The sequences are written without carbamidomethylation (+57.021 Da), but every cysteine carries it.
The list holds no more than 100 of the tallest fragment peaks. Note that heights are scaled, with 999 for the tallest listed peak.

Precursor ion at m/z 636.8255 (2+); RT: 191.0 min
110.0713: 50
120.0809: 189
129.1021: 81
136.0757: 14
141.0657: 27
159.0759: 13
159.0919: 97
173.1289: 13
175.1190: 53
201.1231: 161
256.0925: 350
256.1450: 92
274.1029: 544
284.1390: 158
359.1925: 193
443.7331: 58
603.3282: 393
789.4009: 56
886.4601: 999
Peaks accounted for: y1 at 175.1190 | y5 at 603.3282 | y6 at 789.4009 | y7 at 886.4601 | y7²⁺ at 443.7331 | b2 at 159.0759 | b3 at 274.1029 | b2-H2O at 141.0657 | b3-H2O at 256.0925 | internal LS-CO at 173.1289 | internal LS at 201.1231 | internal PW-CO at 256.1450 | internal PW at 284.1390 | immonium W at 159.0919
Proposed sequence: ASDIPWPLSMR
P(correct): 0.99
Could also be: none found
Modified residues: none | Molecular formula: C57H89N15O16S | Monoisotopic mass: 1271.6332 Da | Backbone bonds with an ion: 6 of 10 | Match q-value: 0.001 | Organism: Pseudomonas putida | Order taken from the database: A1-S2, P7-M10

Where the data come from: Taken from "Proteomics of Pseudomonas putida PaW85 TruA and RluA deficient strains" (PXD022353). The biological source of the sample is Pseudomonas putida KT2440. Digestion enzyme: trypsin. These spectra were measured on LTQ Orbitrap XL.